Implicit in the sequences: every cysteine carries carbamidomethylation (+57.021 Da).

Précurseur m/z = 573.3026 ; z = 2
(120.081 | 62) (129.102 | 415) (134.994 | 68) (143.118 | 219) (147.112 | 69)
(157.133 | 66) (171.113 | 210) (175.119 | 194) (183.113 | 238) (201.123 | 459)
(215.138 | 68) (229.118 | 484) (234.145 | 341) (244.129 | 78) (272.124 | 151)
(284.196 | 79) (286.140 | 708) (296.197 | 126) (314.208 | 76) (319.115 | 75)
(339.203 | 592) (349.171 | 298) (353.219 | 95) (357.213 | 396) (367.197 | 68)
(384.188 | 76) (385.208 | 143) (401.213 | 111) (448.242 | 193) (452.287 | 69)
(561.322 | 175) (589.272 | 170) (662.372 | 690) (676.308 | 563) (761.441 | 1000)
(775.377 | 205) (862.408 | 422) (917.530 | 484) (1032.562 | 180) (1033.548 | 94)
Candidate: GLLSVSGMPQ(+0.98)R
Estimated probability: 0.95
Chemical formula: C48H84N14O16S | Share of listed intensity explained: 26% | Bonds covered: 7 of 10 | Species: Brachypodium distachyon | Neutral mass: 1144.591 Da
Marked peaks:
* 143.118 = a2
* 171.113 = b2
* 175.119 = y1
* 244.129 = internal-VSG
* 284.196 = b3
* 296.197 = internal-LLS-H2O
* 314.208 = internal-LLS
* 353.219 = b4-H2O
* 384.188 = y3-NH3
* 401.213 = y3
* 452.287 = b5-H2O
* 589.272 = y5
* 676.308 = y6
* 775.377 = y7
* 862.408 = y8

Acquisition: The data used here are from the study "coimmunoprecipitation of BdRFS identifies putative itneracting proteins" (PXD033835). This sample is of Brachypodium distachyon origin. Sample conditions: material: leaf; health: healthy; extract: co-immunoprecipitation eluate, in-gel trypsin digest. Proteins were digested with trypsin. Spectra from Q Exactive HF. The software merged each recognised isotope cluster into one peak at charge 1.